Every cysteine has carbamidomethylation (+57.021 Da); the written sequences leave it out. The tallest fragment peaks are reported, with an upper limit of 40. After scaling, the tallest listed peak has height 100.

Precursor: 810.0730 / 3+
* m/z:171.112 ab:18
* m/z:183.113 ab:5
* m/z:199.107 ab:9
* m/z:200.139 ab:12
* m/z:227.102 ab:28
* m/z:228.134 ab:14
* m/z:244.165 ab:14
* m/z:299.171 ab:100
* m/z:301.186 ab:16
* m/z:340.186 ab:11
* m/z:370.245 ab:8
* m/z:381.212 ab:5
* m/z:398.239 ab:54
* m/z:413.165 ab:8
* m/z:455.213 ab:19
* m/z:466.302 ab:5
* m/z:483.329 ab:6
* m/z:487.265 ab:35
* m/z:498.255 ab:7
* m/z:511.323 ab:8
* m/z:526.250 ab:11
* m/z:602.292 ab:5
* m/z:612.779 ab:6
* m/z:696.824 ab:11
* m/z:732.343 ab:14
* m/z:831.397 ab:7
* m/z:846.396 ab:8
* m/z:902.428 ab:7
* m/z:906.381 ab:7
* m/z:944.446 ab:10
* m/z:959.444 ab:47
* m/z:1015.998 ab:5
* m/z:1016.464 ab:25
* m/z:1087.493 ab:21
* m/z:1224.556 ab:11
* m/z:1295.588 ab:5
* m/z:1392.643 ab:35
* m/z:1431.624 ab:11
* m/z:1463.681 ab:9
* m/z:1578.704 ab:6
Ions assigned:
171.112,b2+
199.107,internal PE-CO
200.139,internal QV-CO
227.102,internal PE
228.134,internal QV
244.165,y2+
299.171,b3+
301.186,y3+
340.186,internal IPE
370.245,a4+
381.212,b4-NH3+
398.239,b4+
455.213,internal PEID
483.329,a5+
487.265,y4+
511.323,b5+
526.250,internal PEIDA
602.292,y5+
612.779,y11++
696.824,y13++
732.343,y14++
846.396,y16++
959.444,y8+
1016.464,y9+
1087.493,y10+
1224.556,y11+
1295.588,y12+
1392.643,y13+
1463.681,y14+
1578.704,y15+
First choice: GIQVIPEIDAPAHAGNGWDWGPK (99%)
Modifications: none
Explained intensity: 89%
Bond coverage: 17 of 22
Precursor neutral mass: 2427.197 Da
Order taken from the database: G1-I2, P6-E7, N16-W18, P22-K23

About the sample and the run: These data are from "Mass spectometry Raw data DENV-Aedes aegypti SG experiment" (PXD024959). Species in the dataset: Aedes aegypti and Dengue virus. Digested with trypsin.